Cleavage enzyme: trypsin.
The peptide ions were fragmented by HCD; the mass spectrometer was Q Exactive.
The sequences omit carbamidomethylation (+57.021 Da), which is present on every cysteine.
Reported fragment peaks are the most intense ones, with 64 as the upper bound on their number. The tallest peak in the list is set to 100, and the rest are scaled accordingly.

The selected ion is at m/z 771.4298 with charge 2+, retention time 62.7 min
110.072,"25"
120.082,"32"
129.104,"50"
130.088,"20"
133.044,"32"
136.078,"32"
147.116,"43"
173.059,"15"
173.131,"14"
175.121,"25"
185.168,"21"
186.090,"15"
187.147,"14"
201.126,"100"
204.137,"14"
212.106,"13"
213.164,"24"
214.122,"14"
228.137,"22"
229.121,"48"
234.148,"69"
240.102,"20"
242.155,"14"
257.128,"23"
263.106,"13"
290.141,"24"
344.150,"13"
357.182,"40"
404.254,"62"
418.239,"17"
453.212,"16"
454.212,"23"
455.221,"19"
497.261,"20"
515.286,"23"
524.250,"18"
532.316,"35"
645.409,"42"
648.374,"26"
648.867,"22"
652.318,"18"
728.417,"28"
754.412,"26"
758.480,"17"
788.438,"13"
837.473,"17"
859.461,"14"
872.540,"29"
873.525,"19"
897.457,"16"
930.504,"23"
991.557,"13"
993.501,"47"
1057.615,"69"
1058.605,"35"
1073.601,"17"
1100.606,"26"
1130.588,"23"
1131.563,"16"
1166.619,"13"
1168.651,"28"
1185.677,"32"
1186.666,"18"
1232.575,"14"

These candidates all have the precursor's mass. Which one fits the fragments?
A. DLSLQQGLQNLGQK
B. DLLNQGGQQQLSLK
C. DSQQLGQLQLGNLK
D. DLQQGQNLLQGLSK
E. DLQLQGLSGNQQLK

DLQQGQNLLQGLSK, choice D.

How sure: 0.99
Fragment matches:
- 201.126: a2
- 234.148: y2
- 1057.615: y10
- 404.254: y4
- 129.104: y1-H2O
- 229.121: b2
- 993.501: b9-NH3
- 147.116: y1
- 645.409: y6
- 357.182: b3
- 532.316: y5
- 1185.677: y11
- 872.540: y8
- 1168.651: y11-NH3
- 648.374: y12-H2O^2+
- 515.286: y5-NH3
- 648.867: y12-NH3^2+
- 130.088: y1-NH3
- 652.318: b6-H2O
- 524.250: b5-H2O
- 758.480: y7
- 897.457: b8